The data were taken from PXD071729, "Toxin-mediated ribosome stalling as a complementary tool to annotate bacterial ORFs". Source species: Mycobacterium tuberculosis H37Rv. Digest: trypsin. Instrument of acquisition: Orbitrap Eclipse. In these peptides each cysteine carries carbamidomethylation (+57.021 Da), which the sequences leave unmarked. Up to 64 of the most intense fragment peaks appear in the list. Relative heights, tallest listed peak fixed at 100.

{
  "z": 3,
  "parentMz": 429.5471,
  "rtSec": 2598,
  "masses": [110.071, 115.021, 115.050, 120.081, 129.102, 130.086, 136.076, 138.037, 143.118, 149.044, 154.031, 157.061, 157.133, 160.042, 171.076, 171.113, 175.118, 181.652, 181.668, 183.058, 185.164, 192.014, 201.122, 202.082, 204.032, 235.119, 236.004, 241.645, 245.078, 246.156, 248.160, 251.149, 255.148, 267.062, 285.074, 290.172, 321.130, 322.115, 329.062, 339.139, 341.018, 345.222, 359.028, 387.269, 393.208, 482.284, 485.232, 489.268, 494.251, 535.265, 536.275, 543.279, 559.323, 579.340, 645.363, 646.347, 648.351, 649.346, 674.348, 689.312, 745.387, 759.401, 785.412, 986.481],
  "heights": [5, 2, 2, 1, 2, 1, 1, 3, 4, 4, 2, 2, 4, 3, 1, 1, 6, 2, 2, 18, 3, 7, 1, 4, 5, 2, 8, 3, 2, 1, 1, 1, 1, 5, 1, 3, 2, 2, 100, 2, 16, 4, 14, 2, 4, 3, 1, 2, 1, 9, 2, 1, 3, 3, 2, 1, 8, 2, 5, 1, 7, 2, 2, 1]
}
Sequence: SNVSNHLSCLR
Match confidence: 90%
Formula: C51H87N19O18S; Theoretical neutral mass: 1285.6197 Da; Error: -0.2 ppm; Explained intensity: 13%; Backbone bonds with an ion: 6 of 10; Measured neutral mass: 1285.619 Da; Order not fixed by the main ion series: S1-N2, S4-N5, S8-L10
Identified fragments: {"immonium H": 110.071, "y1": 175.118, "b2": 202.082, "y6++": 393.208, "y8-NH3++": 485.232, "y4": 535.265, "y9++": 543.279, "y5": 648.351, "y6": 785.412, "y8": 986.481}